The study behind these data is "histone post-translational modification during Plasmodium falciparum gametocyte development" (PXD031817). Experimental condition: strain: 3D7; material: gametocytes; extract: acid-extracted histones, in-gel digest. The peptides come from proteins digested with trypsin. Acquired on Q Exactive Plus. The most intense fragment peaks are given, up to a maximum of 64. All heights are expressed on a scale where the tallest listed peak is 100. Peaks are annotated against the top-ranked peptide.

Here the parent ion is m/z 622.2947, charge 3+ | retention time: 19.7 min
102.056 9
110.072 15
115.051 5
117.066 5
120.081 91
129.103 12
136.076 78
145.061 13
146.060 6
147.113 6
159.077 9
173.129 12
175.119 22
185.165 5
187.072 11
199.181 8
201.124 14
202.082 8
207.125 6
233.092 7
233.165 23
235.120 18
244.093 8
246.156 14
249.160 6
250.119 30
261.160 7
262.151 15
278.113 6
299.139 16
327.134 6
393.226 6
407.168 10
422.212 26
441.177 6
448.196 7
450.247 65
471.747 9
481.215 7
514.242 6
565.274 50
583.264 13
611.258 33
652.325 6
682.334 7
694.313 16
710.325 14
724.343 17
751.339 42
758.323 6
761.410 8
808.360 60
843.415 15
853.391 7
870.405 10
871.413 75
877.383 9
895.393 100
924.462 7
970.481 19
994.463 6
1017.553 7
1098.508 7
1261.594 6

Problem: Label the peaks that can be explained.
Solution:
895.393: y9
120.081: immonium F
871.413: b8
450.247: y4
808.360: y8
565.274: y5
751.339: y7
611.258: int(PHGDGF)
233.165: a2
175.119: y1
970.481: b9
235.120: int(PH)
724.343: b7
694.313: y6
843.415: a8
110.072: immonium H
246.156: y2
145.061: int(SG)
187.072: int(GE)
407.168: int(PHGD)
102.056: immonium E
877.383: y9-H2O
159.077: int(GE-CO)
202.082: int(SGG)
244.093: int(GGE)
261.160: b2
448.196: y9^2+
393.226: y3
994.463: y10
207.125: int(PH-CO)
115.051: int(GG)
117.066: int(SG-CO)

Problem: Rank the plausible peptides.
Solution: FLPHGDGFVSGGEDGFAR
P(correct): 0.99
Not ruled out: none close

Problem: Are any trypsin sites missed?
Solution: Count: 0.

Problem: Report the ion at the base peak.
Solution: The identity of the m/z 895.393 peak is y9: the last 9 residues (SGGEDGFAR), charge 1+.